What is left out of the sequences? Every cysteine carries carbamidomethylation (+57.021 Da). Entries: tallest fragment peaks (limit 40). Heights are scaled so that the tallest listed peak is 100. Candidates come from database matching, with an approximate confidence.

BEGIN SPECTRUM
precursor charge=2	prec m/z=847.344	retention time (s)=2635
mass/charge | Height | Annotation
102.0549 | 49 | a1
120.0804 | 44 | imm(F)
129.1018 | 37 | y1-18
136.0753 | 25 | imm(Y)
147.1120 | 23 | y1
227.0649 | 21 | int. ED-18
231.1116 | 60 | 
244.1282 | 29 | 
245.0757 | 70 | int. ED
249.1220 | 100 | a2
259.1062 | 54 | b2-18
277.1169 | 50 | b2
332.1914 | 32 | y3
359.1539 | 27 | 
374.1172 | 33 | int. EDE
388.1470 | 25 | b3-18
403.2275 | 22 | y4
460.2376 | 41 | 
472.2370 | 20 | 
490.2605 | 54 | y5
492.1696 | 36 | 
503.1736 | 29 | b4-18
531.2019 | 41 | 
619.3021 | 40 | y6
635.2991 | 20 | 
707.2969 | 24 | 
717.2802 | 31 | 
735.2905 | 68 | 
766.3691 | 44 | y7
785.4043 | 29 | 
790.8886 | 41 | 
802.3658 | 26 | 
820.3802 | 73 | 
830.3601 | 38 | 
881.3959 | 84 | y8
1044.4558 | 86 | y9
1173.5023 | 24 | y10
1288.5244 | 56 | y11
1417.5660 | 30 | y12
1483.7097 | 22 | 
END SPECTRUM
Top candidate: EFEDEYDFESANAK
Assignment confidence: 99%
Close rivals: none in contention
Mods: none; Explained intensity: 62%; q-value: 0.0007; Protein match: Protein LSM14 homolog A-like (LOC116304728, A0A6P8ITX6)

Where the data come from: Organism: Actinia fragacea. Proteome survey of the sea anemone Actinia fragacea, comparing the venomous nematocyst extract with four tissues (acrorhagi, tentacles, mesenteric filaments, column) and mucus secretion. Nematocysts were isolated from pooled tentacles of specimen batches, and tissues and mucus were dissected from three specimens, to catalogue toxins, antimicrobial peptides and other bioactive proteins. The sample: extract: SDT buffer protein extract, trypsin digest. Digestion: trypsin. The measurements used Q Exactive HF as the mass spectrometer and HCD for fragmentation.